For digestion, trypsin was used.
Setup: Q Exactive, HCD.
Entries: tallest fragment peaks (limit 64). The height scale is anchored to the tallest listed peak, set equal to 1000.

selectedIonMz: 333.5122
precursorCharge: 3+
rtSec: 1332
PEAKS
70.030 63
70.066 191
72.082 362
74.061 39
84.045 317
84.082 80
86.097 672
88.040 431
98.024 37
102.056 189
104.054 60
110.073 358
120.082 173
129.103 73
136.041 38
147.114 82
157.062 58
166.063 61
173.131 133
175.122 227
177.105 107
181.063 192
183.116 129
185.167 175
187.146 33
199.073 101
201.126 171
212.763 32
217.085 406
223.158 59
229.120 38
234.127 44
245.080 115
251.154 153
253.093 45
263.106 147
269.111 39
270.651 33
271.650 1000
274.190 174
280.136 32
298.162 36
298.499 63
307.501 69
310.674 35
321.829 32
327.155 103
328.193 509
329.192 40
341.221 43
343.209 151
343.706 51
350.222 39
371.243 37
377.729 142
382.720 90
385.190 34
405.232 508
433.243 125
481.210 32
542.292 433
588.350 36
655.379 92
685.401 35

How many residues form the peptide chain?
8 residues in total.

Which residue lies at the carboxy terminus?
Arginine [R].

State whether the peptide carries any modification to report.
No, none.

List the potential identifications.
DEVLHMVR 99%

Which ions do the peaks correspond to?
271.650 y4(2+)
86.097 imm L/I
328.193 y5(2+)
405.232 y3
542.292 y4
88.040 a1
217.085 a2
72.082 imm V
110.073 imm H
84.045 imm E-18
175.122 y1
102.056 imm E
274.190 y2
201.126 internal-EV-28
251.154 internal-LH
377.729 y6(2+)
433.243 y7-18(2+)
245.080 b2
655.379 y5
104.054 imm M
223.158 internal-LH-28
350.222 internal-VLH
269.111 internal-HM
229.120 internal-EV

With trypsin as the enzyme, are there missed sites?
No missed cleavages.

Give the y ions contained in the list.
y1, y2, y3, y4, y5 and y6.